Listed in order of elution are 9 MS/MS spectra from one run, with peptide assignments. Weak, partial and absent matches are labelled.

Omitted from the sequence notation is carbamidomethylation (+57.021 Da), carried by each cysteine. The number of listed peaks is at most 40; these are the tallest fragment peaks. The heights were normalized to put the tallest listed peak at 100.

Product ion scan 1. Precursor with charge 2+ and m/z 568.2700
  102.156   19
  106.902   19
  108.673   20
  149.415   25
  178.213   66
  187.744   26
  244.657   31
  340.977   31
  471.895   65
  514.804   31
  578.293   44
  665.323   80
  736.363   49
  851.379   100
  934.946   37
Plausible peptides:
  VGQDASSAGSTR (confidence 0.90)
Explained intensity: 42%; Bond coverage: 4 of 11; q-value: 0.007; Order not shown by the fragments: V1-Q3, S7-R12
Fragment assignments:
  578.293 y6
  665.323 y7
  736.363 y8
  851.379 y9

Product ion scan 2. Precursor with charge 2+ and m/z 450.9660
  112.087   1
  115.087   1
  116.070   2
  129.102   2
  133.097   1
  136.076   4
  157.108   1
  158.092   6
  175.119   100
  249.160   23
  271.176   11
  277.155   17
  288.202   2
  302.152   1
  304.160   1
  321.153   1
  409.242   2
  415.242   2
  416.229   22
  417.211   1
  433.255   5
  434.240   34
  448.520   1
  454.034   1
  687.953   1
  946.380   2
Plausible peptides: unassigned

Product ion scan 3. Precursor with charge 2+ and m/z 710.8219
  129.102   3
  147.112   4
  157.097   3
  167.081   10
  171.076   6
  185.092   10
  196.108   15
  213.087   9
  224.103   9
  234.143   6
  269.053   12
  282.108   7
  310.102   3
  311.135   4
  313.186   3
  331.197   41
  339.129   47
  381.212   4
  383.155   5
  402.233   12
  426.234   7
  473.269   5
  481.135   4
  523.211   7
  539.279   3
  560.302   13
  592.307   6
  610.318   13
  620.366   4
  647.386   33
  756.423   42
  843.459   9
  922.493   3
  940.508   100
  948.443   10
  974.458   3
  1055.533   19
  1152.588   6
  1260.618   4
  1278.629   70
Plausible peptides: unidentified

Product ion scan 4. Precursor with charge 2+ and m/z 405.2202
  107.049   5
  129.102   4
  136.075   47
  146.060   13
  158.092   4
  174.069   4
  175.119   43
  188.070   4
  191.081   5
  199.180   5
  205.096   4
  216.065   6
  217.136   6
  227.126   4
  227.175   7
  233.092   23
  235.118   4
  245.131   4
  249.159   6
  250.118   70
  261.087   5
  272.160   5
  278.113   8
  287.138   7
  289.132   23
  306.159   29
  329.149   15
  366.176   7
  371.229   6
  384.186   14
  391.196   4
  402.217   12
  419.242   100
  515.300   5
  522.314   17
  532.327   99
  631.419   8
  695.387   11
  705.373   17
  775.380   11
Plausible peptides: not identified

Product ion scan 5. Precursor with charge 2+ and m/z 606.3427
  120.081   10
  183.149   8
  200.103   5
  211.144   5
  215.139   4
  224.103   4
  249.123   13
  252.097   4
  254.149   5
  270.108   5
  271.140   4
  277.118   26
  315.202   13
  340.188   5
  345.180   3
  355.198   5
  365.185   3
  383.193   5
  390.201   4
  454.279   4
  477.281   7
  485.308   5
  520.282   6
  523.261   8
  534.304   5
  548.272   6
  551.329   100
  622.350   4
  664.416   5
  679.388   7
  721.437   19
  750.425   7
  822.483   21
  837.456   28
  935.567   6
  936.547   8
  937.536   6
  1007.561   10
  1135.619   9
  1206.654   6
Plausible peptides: unknown

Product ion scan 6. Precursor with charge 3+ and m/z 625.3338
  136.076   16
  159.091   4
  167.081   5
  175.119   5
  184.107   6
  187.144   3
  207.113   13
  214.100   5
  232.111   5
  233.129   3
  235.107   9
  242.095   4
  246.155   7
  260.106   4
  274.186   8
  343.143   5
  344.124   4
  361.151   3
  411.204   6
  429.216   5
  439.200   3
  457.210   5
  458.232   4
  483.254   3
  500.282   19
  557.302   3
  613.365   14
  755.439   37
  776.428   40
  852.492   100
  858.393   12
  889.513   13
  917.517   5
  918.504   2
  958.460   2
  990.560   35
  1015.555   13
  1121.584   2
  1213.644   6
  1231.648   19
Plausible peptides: no peptide assigned
A peptide near this m/z would explain some peaks: QMTIYLPEVR [z=2] - y1 175.119, b2 260.106, y2 274.186, b3 361.151, y4 500.282, y5 613.365, y6 776.428, y7 889.513, y8 990.560

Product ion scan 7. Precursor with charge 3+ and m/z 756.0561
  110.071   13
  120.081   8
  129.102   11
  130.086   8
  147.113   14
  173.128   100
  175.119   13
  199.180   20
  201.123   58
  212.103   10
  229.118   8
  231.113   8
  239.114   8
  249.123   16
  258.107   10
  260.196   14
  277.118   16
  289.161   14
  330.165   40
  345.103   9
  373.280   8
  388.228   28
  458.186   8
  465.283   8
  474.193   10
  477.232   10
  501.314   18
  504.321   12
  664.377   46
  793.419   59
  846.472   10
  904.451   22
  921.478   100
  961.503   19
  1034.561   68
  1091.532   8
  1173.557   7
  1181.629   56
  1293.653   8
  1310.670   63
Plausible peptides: no confident match

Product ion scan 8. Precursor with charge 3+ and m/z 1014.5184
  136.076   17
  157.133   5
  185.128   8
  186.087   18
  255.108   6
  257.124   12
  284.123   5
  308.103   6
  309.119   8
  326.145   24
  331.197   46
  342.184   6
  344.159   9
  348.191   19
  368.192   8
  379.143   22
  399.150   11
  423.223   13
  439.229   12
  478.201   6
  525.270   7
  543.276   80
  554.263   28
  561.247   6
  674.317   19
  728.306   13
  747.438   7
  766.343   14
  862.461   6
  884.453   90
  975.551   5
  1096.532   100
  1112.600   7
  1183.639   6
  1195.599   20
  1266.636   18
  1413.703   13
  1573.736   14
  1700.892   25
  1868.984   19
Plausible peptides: no reliable match
A peptide near this m/z would explain some peaks: ANASICFAVPDPLMPDPSK [z=2] - b2 186.087, b3 257.124, y3 331.197, b4 344.159, y5 543.276, y6 674.317, y8 884.453, y10 1096.532, y11 1195.599, y12 1266.636, y13 1413.703, y14 1573.736

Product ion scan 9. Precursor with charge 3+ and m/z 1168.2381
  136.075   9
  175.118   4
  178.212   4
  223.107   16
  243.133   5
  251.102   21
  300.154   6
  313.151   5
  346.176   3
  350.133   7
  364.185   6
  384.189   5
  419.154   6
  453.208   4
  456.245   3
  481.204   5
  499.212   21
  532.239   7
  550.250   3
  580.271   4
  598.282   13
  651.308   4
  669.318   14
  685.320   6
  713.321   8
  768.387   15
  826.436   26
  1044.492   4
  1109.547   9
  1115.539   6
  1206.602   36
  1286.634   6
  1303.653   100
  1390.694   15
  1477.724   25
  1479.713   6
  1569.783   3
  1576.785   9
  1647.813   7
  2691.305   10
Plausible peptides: none found

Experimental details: Protein cleavage by trypsin. Data acquired on Orbitrap Fusion Lumos.